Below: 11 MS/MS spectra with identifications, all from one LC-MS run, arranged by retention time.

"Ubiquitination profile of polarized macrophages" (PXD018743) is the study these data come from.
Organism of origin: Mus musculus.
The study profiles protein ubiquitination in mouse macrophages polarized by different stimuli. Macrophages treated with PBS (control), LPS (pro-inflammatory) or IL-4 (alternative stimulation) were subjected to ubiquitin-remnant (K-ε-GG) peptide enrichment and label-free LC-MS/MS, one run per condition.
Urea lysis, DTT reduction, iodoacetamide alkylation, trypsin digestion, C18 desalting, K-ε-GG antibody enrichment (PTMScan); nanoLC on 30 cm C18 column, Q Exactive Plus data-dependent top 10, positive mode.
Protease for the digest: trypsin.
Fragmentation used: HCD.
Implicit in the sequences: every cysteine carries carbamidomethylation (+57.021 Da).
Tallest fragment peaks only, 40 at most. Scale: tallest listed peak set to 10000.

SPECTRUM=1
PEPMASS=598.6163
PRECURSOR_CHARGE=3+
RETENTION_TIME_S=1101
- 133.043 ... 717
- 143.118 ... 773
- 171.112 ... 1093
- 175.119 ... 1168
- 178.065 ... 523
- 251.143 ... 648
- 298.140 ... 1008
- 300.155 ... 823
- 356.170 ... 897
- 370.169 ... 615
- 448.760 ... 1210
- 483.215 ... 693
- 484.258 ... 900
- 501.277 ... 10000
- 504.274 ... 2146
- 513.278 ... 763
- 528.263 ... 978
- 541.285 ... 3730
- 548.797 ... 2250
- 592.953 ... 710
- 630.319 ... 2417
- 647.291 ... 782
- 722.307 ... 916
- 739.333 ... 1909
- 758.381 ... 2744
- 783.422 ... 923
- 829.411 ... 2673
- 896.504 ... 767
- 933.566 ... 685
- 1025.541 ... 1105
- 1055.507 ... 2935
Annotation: 175.119 (y1); 501.277 (y4); 251.143 (y4++); 630.319 (y5); 758.381 (y6); 829.411 (y7); 1055.507 (y9); 528.263 (y9++); 739.333 (b5); 370.169 (b5++); 483.215 (b7++); 647.291 (b10++); 484.258 (y4-NH3); 722.307 (b5-NH3); 133.043 (a1); 298.140 (APE internal)
Proposed sequence: CQK(+114.04)HAPEAQEPTQR, 0.90
Mods: a diglycine remnant of ubiquitin on K3
Molecular formula: C72H116N26O26S
Calculated mass: 1792.8275 Da
Order not fixed by the main ion series: C1-A5, P6-E7, P11-Q13

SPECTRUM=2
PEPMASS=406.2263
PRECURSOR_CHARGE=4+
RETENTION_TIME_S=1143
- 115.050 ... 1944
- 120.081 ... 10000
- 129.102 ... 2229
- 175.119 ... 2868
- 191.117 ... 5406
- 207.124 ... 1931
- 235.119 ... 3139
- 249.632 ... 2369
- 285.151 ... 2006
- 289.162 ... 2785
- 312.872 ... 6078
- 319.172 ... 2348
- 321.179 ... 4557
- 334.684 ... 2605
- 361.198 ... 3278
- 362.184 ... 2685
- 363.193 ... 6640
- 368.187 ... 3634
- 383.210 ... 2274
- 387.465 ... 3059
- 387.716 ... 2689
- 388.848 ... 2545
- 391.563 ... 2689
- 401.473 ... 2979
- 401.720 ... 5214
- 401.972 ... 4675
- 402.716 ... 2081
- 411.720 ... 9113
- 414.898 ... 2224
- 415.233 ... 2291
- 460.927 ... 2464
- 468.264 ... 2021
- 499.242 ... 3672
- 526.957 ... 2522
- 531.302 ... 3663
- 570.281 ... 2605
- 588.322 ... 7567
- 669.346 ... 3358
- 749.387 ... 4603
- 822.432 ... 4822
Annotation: 175.119 (y1); 289.162 (y3); 531.302 (y4); 588.322 (y5); 363.193 (y6++); 822.432 (y7); 411.720 (y7++); 468.264 (y8++); 414.898 (y11+++); 361.198 (b3-H2O); 362.184 (b3-NH3); 499.242 (b4-NH3); 249.632 (b4-H2O++); 570.281 (b5-NH3); 285.151 (b5-H2O++); 669.346 (b6-NH3); 334.684 (b6-H2O++); 401.473 (precursor-H2O++++); 401.720 (precursor-NH3++++); 115.050 (GG internal); 207.124 (PH-CO internal); 235.119 (PH internal); 401.972 (precursor-NH3++++ iso1); 415.233 (y11+++ iso1)
Proposed sequence: QLHHAVIPHGK(+114.04)GGR via the M+1 peak, 0.99
Mods: a diglycine remnant of ubiquitin on K11
Molecular formula: C70H113N27O18
Calculated mass: 1619.8757 Da
Order not fixed by the main ion series: Q1-H3, H4-V6

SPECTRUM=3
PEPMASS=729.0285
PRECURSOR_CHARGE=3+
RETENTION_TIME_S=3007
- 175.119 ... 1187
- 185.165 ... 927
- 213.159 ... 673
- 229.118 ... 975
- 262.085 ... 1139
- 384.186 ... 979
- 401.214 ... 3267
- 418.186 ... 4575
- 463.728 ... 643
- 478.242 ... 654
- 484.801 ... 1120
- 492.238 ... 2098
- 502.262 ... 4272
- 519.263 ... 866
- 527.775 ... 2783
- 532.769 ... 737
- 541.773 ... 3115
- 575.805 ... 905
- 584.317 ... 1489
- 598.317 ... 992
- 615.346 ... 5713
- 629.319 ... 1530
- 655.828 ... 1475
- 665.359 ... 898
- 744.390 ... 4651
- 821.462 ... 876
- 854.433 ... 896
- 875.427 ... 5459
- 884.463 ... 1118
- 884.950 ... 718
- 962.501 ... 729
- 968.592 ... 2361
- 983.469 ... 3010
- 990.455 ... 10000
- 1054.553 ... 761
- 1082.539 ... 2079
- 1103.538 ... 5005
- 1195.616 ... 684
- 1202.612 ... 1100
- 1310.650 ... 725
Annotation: 175.119 (y1); 401.214 (y3); 502.262 (y4); 615.346 (y5); 744.390 (y6); 875.427 (y7); 990.455 (y8); 1103.538 (y9); 1202.612 (y10); 962.501 (y15++); 262.085 (b2); 418.186 (b3); 854.433 (b6); 983.469 (b7); 492.238 (b7++); 1082.539 (b8); 541.773 (b8++); 1195.616 (b9); 598.317 (b9++); 1310.650 (b10); 655.828 (b10++); 384.186 (y3-NH3); 532.769 (b8-H2O++); 185.165 (VI-CO internal); 213.159 (VI internal); 229.118 (EV internal); 665.359 (PPK(+114.04)EV internal)
Proposed sequence: TCRPPK(+114.04)EVIDMELTPER, 0.99
Mods: a diglycine remnant of ubiquitin on K6
Molecular formula: C91H153N27O31S2
Calculated mass: 2184.0667 Da
Order not fixed by the main ion series: T1-C2, P4-K6, P15-E16

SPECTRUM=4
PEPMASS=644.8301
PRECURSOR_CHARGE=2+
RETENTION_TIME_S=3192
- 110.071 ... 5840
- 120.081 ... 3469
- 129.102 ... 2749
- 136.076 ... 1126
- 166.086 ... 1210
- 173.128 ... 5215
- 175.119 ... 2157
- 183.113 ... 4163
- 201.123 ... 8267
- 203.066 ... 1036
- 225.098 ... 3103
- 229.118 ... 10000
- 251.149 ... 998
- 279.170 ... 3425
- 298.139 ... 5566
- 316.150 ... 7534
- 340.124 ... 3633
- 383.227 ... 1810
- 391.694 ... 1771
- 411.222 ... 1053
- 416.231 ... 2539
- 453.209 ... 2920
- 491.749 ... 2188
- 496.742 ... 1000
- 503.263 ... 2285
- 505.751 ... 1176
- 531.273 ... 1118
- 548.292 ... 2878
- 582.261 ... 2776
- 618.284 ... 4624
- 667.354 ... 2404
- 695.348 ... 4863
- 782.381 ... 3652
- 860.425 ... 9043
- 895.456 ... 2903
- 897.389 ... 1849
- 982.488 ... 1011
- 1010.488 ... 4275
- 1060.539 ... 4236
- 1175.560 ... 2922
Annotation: 166.086 (y1); 279.170 (y2); 416.231 (y3); 503.263 (y4); 618.284 (y5); 860.425 (y6); 1060.539 (y8); 1175.560 (y9); 229.118 (b2); 316.150 (b3); 1010.488 (b8); 505.751 (b8++); 298.139 (b3-H2O); 411.222 (b4-H2O); 496.742 (b8-H2O++); 201.123 (a2); 982.488 (a8); 203.066 (DS internal); 225.098 (SH internal); 251.149 (HI internal); 340.124 (DSH internal); 453.209 (DSHI internal); 582.261 (K(+114.04)DSH internal); 110.071 (imm(H)); 120.081 (imm(F))
Proposed sequence: LDSLK(+114.04)DSHIF, 0.99
Mods: a diglycine remnant of ubiquitin on K5
Molecular formula: C57H89N15O19
Calculated mass: 1287.6459 Da
Order not fixed by the main ion series: none

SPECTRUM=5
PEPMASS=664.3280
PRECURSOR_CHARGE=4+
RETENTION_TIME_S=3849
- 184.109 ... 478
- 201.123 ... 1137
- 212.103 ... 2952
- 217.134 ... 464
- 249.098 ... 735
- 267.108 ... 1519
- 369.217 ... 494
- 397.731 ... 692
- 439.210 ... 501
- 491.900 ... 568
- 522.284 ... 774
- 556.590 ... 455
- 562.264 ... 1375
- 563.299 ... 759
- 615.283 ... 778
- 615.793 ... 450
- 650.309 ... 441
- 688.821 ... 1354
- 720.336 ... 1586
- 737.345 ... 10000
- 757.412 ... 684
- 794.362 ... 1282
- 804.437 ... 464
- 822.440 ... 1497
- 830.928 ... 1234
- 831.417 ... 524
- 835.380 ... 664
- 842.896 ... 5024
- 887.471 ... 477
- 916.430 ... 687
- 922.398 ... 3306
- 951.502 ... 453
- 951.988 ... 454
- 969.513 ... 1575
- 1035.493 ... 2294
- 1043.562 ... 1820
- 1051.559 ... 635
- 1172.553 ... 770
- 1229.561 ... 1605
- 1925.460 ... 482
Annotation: 720.336 (y6); 835.380 (y7); 922.398 (y8); 1035.493 (y9); 1172.553 (y10); 1229.561 (y11); 615.283 (y11++); 688.821 (y12++); 737.345 (y13++); 491.900 (y13+++); 794.362 (y14++); 842.896 (y15++); 562.264 (y15+++); 916.430 (y16++); 267.108 (b2); 822.440 (b6); 969.513 (b7); 249.098 (b2-H2O); 804.437 (b6-H2O); 951.502 (b7-H2O); 184.109 (PN-CO internal); 201.123 (LS internal); 212.103 (PN internal); 439.210 (PFGH internal)
Proposed sequence: EHSK(+114.04)LIFPNPFGHLSDSFSHSR via the M+1 peak, 0.99
Mods: a diglycine remnant of ubiquitin on K4
Molecular formula: C119H173N35O35
Calculated mass: 2652.2833 Da
Order not fixed by the main ion series: E1-H2, S3-I6, S17-R22

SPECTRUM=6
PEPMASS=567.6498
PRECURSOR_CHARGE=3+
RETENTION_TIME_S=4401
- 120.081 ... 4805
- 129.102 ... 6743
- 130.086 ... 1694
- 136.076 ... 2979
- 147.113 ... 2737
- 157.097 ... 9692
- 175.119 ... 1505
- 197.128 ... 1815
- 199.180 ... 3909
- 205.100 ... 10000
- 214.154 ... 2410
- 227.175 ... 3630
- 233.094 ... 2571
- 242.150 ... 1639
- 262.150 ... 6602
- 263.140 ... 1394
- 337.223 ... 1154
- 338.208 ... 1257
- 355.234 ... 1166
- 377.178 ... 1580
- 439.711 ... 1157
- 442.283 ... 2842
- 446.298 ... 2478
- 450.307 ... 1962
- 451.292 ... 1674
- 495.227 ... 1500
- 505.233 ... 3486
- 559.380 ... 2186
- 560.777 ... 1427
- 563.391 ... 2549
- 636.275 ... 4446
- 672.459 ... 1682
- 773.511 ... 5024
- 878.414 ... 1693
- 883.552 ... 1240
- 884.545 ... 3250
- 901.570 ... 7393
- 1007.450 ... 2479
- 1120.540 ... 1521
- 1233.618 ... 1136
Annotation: 175.119 (y1); 262.150 (y2); 377.178 (y3); 505.233 (y4); 636.275 (y5); 878.414 (y6); 439.711 (y6++); 1007.450 (y7); 1120.540 (y8); 560.777 (y8++); 1233.618 (y9); 242.150 (b2); 355.234 (b3); 495.227 (y7-H2O++); 337.223 (b3-H2O); 338.208 (b3-NH3); 450.307 (b4-H2O); 451.292 (b4-NH3); 563.391 (b5-H2O); 214.154 (a2)
Proposed sequence: QLLLLLEK(+114.04)MQDSR, 0.99
Mods: a diglycine remnant of ubiquitin on K8
Molecular formula: C73H129N21O23S
Calculated mass: 1699.9291 Da
Order not fixed by the main ion series: Q1-L2

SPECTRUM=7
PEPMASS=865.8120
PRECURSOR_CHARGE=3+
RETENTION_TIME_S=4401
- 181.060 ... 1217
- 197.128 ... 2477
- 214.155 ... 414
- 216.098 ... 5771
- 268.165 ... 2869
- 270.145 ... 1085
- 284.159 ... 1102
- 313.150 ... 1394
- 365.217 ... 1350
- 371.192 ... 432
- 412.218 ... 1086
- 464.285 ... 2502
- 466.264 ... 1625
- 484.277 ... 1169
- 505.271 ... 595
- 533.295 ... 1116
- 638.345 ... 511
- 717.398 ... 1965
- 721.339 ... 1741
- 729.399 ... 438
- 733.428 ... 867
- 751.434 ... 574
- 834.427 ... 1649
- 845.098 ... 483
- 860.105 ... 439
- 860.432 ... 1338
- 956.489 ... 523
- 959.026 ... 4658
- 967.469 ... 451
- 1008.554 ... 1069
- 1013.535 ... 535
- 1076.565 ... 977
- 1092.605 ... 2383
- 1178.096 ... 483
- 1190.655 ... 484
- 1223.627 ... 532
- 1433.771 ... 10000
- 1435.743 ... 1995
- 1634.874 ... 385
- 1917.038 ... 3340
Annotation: 505.271 (y5); 721.339 (y7); 834.427 (y8); 1076.565 (y9); 1223.627 (y10); 1433.771 (y12); 717.398 (y12++); 1917.038 (y17); 959.026 (y17++); 1008.554 (y18++); 1092.605 (y20++); 1190.655 (y22++); 216.098 (b2); 313.150 (b3); 412.218 (b4); 197.128 (PV internal); 268.165 (VPA internal); 284.159 (PVS internal); 365.217 (PVPA internal); 371.192 (PVSS internal); 464.285 (PVPAV internal); 484.277 (PVSSI internal)
Proposed sequence: SQPVPAVPVSSIPLFK(+114.04)ISETAGTR, 0.90
Mods: a diglycine remnant of ubiquitin on K16
Molecular formula: C116H191N31O36
Calculated mass: 2594.4068 Da
Order not fixed by the main ion series: S1-Q2, P5-A6, P8-I12, P13-L14, S18-E19, T20-R24

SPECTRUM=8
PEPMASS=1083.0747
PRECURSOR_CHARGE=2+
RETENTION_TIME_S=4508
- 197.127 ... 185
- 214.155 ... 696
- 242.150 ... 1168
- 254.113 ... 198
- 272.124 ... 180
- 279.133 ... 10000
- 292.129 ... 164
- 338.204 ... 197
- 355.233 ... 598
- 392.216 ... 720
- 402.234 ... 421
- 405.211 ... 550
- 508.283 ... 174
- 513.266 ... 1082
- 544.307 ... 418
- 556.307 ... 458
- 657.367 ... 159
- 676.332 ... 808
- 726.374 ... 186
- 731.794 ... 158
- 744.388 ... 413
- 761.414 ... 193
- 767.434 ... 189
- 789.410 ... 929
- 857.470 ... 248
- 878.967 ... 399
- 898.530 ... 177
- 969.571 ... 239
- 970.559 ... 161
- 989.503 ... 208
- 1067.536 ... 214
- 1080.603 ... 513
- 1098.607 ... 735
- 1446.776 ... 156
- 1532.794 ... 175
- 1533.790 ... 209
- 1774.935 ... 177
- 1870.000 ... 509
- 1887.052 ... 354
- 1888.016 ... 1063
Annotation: 279.133 (y2); 392.216 (y3); 1067.536 (y9); 242.150 (b2); 355.233 (b3); 898.530 (b7); 969.571 (b8); 1098.607 (b9); 338.204 (b3-NH3); 767.434 (b6-H2O); 1080.603 (b9-H2O); 878.967 (b15-NH3++); 1870.000 (b16-NH3); 214.155 (a2); 254.113 (PSS-H2O internal); 272.124 (PSS internal); 292.129 (QY internal); 405.211 (LQY internal); 513.266 (PSSLQ internal); 544.307 (LSTK(+114.04) internal); 556.307 (K(+114.04)LAE internal); 676.332 (PSSLQY internal)
Proposed sequence: QLLSTK(+114.04)LAEPSSLQYLPY, 0.90
Mods: a diglycine remnant of ubiquitin on K6
Molecular formula: C99H157N23O31
Calculated mass: 2164.1416 Da
Order not fixed by the main ion series: Q1-L2, S4-L7, P10-Y15, P17-Y18

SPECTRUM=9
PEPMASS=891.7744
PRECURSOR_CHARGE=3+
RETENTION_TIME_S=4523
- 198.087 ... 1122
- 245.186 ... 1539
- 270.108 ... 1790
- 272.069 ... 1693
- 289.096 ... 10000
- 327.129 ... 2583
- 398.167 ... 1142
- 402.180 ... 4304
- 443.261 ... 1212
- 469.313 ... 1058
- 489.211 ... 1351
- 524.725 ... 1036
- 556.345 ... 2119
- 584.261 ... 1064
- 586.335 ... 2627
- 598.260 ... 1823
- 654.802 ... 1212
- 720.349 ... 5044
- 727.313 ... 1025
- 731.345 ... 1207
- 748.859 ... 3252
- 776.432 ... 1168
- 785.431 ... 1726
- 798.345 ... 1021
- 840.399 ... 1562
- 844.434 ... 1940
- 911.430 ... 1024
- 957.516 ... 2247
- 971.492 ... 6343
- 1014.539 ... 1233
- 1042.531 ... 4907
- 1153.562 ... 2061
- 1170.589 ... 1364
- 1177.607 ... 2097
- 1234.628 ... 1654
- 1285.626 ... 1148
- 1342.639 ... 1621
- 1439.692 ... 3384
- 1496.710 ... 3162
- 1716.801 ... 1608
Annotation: 245.186 (y2); 586.335 (y5); 785.431 (y7); 971.492 (y9); 1042.531 (y10); 1170.589 (y11); 1285.626 (y12); 1342.639 (y13); 1439.692 (y14); 720.349 (y14++); 1496.710 (y15); 748.859 (y15++); 1716.801 (y17); 289.096 (b2); 402.180 (b3); 489.211 (b4); 731.345 (b5); 844.434 (b6); 957.516 (b7); 1014.539 (b8); 1177.607 (b9); 1234.628 (b10); 1153.562 (y11-NH3); 272.069 (b2-NH3); 270.108 (PGD internal); 327.129 (GPGD internal); 398.167 (PGDQ internal); 443.261 (LSK(+114.04) internal); 469.313 (K(+114.04)LL internal); 556.345 (LSK(+114.04)L internal)
Proposed sequence: CQLSK(+114.04)LLGYGPGDQAGEAQHGFLL, 0.99
Mods: a diglycine remnant of ubiquitin on K5
Molecular formula: C117H181N33O37S
Calculated mass: 2672.3017 Da
Order not fixed by the main ion series: C1-Q2, G16-E17, A18-Q19, H20-F22

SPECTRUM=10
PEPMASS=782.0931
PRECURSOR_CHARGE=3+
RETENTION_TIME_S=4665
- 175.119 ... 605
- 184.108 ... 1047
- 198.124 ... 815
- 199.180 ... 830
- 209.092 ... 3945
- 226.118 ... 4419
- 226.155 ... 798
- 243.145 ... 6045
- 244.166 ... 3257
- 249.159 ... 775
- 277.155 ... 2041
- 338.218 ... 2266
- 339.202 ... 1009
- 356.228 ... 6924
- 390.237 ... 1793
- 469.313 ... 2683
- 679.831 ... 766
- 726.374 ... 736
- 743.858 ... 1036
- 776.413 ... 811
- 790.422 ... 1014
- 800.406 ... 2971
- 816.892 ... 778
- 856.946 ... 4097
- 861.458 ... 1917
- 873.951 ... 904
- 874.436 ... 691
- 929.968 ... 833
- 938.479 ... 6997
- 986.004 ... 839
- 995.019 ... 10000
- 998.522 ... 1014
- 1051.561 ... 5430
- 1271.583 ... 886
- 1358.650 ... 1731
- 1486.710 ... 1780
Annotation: 244.166 (y2); 790.422 (y6); 861.458 (y7); 998.522 (y8); 1358.650 (y11); 679.831 (y11++); 1486.710 (y12); 743.858 (y12++); 800.406 (y13++); 856.946 (y14++); 938.479 (y15++); 995.019 (y16++); 1051.561 (y17++); 243.145 (b2); 356.228 (b3); 469.313 (b4); 929.968 (y15-NH3++); 986.004 (y16-H2O++); 226.118 (b2-NH3); 338.218 (b3-H2O); 339.202 (b3-NH3); 226.155 (b4-H2O++); 776.413 (precursor-NH3+++); 249.159 (LY-CO internal); 277.155 (LY internal); 390.237 (ILY internal)
Proposed sequence: NKILYLIQAW(+31.99)AHAFRNEPK, 0.85
Mods: dioxidation on W10
Molecular formula: C109H166N30O28
Calculated mass: 2343.2488 Da
Order not fixed by the main ion series: N1-K2, A9-A11, F14-E17, P18-K19

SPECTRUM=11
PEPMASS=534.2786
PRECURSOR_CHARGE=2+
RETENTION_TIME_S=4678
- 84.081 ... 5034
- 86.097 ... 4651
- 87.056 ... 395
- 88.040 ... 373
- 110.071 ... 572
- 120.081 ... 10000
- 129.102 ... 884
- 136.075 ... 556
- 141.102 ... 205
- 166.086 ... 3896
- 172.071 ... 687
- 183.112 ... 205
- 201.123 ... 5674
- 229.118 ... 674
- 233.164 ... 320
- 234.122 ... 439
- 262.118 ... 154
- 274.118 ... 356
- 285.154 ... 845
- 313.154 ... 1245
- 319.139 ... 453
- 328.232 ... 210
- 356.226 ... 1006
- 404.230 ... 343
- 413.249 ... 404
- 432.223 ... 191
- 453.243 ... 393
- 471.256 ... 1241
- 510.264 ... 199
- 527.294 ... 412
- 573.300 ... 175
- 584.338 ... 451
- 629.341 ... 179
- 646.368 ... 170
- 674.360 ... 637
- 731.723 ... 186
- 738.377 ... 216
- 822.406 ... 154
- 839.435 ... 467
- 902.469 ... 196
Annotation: 166.086 (y1); 313.154 (y2); 839.435 (y6); 229.118 (b2); 471.256 (b3); 584.338 (b4); 902.469 (b7); 822.406 (y6-NH3); 453.243 (b3-H2O); 738.377 (b6-NH3); 88.040 (a1); 201.123 (a2); 172.071 (GN internal); 234.122 (NF-CO internal); 262.118 (NF internal); 285.154 (LGN internal); 319.139 (GNF internal); 328.232 (LK(+114.04)-CO internal); 356.226 (LK(+114.04) internal); 413.249 (K(+114.04)LG internal); 432.223 (LGNF internal); 527.294 (K(+114.04)LGN internal); 86.097 (imm(L/I)); 87.056 (imm(N)); 120.081 (imm(F))
Proposed sequence: DLK(+114.04)LGNFF, 0.99
Mods: a diglycine remnant of ubiquitin on K3
Molecular formula: C50H74N12O14
Calculated mass: 1066.5447 Da
Order not fixed by the main ion series: D1-L2, G5-N6